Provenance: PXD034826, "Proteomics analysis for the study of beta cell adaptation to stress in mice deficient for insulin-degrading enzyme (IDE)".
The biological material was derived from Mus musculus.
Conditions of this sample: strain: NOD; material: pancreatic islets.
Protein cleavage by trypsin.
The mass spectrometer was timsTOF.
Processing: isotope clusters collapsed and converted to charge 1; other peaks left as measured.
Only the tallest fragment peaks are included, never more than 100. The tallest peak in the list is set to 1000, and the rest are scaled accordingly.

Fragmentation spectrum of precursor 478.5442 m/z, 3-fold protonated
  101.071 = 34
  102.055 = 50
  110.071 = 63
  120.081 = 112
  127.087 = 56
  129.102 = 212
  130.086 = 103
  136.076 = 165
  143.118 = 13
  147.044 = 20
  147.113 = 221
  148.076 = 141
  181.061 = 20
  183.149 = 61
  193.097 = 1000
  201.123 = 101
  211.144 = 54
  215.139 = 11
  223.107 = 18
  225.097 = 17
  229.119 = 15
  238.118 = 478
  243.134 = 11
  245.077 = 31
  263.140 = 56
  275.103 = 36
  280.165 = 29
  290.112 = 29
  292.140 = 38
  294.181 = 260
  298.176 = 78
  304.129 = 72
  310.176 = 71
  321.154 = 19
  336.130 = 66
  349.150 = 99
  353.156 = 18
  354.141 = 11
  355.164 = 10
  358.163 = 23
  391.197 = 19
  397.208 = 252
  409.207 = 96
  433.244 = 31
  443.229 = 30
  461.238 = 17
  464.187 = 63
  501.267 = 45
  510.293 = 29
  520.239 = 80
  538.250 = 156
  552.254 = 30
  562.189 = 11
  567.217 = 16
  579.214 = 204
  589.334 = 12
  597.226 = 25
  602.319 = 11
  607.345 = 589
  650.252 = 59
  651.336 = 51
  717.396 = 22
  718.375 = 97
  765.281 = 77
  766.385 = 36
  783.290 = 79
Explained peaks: 147.113 (y1 +K), 294.181 (y2 +F), 409.207 (y3 +D), 538.250 (y4 +E), 651.336 (y5 +I), 354.141 (b3 +ESH), 597.226 (b5 +QD), 783.290 (b7 +AD), 129.102 (y1-H2O), 130.086 (y1-NH3), 391.197 (y3-H2O), 520.239 (y4-H2O), 336.130 (b3-H2O), 464.187 (b4-H2O), 579.214 (b5-H2O), 290.112 (b5-H2O++), 650.252 (b6-H2O), 765.281 (b7-H2O), 102.055 (a1), 353.156 (int. SHQ), 358.163 (int. DIE), 101.071 (imm Q), 110.071 (imm H), 120.081 (imm F)
ID: ESHQDADIEDFK
Confidence in the match: firm, 99%
Mods: none
Elemental formula: C60H88N16O25
Calculated monoisotopic mass: 1432.6107 Da
Error: +0.1 ppm
Share of listed intensity explained: 35%
Taxon: Mus musculus
Specificity: one end was not made by the enzyme